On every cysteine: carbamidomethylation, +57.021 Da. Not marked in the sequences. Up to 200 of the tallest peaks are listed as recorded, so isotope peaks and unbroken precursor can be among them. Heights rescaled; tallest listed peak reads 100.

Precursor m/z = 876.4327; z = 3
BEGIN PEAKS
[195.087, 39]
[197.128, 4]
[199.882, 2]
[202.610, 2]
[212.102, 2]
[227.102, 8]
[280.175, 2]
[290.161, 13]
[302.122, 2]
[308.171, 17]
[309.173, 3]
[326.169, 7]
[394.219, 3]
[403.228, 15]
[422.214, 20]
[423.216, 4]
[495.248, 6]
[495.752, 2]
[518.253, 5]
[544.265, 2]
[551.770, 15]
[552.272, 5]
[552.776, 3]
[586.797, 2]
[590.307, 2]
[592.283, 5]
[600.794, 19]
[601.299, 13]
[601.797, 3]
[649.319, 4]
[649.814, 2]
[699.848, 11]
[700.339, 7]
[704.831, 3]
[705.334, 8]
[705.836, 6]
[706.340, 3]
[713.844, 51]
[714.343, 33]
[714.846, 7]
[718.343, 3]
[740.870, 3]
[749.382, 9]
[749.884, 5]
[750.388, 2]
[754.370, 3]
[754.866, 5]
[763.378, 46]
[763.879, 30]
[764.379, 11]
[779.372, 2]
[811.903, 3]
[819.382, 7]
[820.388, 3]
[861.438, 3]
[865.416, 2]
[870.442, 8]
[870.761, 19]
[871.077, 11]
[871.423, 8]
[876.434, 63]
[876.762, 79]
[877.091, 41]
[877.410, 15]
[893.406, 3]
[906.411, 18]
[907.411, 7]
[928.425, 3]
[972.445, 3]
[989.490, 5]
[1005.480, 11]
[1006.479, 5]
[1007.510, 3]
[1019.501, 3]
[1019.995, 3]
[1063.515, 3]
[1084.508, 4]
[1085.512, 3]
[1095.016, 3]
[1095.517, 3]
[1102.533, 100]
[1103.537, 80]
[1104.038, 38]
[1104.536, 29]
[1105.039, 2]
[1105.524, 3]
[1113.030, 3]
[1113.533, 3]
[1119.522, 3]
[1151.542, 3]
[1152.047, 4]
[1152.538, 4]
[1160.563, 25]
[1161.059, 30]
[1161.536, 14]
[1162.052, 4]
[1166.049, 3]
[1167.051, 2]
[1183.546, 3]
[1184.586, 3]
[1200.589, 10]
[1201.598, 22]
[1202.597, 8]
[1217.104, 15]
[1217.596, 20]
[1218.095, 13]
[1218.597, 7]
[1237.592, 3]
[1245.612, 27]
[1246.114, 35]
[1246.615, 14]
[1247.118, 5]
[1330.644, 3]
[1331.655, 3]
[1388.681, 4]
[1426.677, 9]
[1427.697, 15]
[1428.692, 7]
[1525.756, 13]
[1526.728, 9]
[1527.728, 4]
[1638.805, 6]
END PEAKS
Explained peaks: 403.23 (y3 +LDR) | 518.25 (y4 +D) | 718.34 (y6 +AE) | 819.38 (y7 +T) | 906.41 (y8 +S) | 1005.48 (y9 +V) | 1102.53 (y10 +P) | 551.77 (y10^2) | 1201.60 (y11 +V) | 1330.64 (y12 +E) | 1427.70 (y13 +P) | 1638.81 (y15 +PN) | 1019.50 (y18^2 +NRE) | 1160.56 (y21^2 +NPA) | 1217.10 (y22^2 +I) | 1245.61 (y23^2 +G) | 195.09 (b2 +HG) | 308.17 (b3 +I) | 422.21 (b4 +N) | 590.31 (b6 +PA) | 989.49 (b9 +NRE) | 495.25 (b9^2) | 1200.59 (b11 +PN) | 600.79 (b11^2) | 649.32 (b12^2 +P) | 1426.68 (b13 +E) | 713.84 (b13^2) | 1525.76 (b14 +V) | 763.38 (b14^2) | 811.90 (b15^2 +P) | 861.44 (b16^2 +V) | 1113.03 (b21^2) | 1184.59 (y11-NH3) | 1095.02 (y20-NH3^2) | 1152.05 (y21-NH3^2) | 290.16 (b3-H2O) | 1183.55 (b11-NH3) | 592.28 (b11-NH3^2) | 704.83 (b13-H2O^2) | 705.33 (b13-NH3^2) | 754.37 (b14-H2O^2) | 754.87 (b14-NH3^2) | 280.18 (a3) | 394.22 (a4) | 870.76 (precursor-NH3^3) | 876.43 (precursor^3) | 197.13 (internal VP) | 212.10 (internal NP) | 227.10 (internal EP) | 326.17 (internal PEV) | 309.17 (b3 iso1) | 423.22 (b4 iso1) | 495.75 (b9^2 iso1) | 552.27 (y10^2 iso1) | 552.78 (y10^2 iso2) | 601.30 (b11^2 iso1) | 601.80 (b11^2 iso2) | 705.84 (b13-NH3^2 iso1) | 706.34 (b13-NH3^2 iso2) | 714.34 (b13^2 iso1) | 714.85 (b13^2 iso2) | 763.88 (b14^2 iso1) | 764.38 (b14^2 iso2) | 820.39 (y7 iso1) | 876.76 (precursor^3 iso1) | 877.09 (precursor^3 iso2) | 907.41 (y8 iso1) | 1006.48 (y9 iso1) | 1020.00 (y18^2 iso1) | 1095.52 (y20-NH3^2 iso1) | 1103.54 (y10 iso1) | 1104.54 (y10 iso2) | 1113.53 (b21^2 iso1) | 1161.06 (y21^2 iso1) | 1202.60 (y11 iso1) | 1217.60 (y22^2 iso1) | 1218.10 (y22^2 iso2) | 1218.60 (y22^2 iso3) | 1246.11 (y23^2 iso1) | 1246.62 (y23^2 iso2) | 1247.12 (y23^2 iso3) | 1331.66 (y12 iso1) | 1428.69 (y13 iso1)
First choice: HGINPANREPNPEVPVSTAEDLDR, 99%
Elemental formula: C110H175N35O40; Calculated mass: 2626.2736 Da; Backbone bonds with an ion: 16 of 23; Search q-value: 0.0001; Protein match: aldehyde dehydrogenase (NAD(+)) (ASPBRDRAFT_50012, A0A1L9UZG1); Location: 24-47; Residues whose order the peaks leave open: P5-A6, N7-E9, P10-N11, A19-E20, L22-R24

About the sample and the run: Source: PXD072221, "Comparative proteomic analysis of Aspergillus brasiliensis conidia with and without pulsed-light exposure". Source organism: Aspergillus brasiliensis CBS 101740. Experimental condition: strain: CBS 101740; material: conidia; treatment: pulsed light; dose: 1.24 J/cm2. The sample was digested using trypsin. The experiment used Q Exactive HF as its mass spectrometer.